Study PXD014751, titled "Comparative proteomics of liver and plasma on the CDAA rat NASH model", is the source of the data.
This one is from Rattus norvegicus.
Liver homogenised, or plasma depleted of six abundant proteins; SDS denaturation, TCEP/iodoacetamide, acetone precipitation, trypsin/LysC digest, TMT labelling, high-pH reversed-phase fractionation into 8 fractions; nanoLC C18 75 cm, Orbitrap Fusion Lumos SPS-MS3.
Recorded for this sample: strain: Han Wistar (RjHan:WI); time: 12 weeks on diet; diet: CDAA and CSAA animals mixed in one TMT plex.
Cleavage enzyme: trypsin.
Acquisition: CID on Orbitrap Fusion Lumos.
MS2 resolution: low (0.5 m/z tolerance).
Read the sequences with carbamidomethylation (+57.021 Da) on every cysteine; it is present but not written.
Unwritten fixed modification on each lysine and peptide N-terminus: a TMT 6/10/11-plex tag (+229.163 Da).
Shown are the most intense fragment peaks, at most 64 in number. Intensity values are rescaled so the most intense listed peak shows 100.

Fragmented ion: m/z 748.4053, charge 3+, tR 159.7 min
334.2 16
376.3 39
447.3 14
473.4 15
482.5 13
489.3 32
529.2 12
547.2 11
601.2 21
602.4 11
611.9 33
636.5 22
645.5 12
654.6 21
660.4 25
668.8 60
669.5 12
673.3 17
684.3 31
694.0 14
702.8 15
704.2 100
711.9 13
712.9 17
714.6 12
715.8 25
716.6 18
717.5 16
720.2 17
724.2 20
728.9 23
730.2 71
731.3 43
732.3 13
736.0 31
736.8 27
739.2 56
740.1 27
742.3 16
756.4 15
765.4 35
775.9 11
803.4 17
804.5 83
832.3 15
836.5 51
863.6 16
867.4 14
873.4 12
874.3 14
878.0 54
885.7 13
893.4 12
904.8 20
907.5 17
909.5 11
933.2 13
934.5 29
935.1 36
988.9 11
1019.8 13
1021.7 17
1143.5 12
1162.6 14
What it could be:
#1 IGEIGGHAEENAAEFLK	confident, 99%
Modifications: only the fixed ones | Theoretical neutral mass: 2242.1999 Da | Error: -2.6 ppm | Share of listed intensity explained: 40% | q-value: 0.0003 | Measured neutral mass: 2242.194 Da | Cleavage: one end was not made by the enzyme | Order taken from the database: I1-G6, A8-E9
Annotation:
704.2 b12++
804.5 b14++
668.8 b11++
878.0 b15++
836.5 y5
376.3 y1
765.4 y4
611.9 b10++
489.3 y2
934.5 b16++
636.5 y3
907.5 y6
1021.7 y7
756.4 b6
447.3 b7++
893.4 b7
547.2 b9++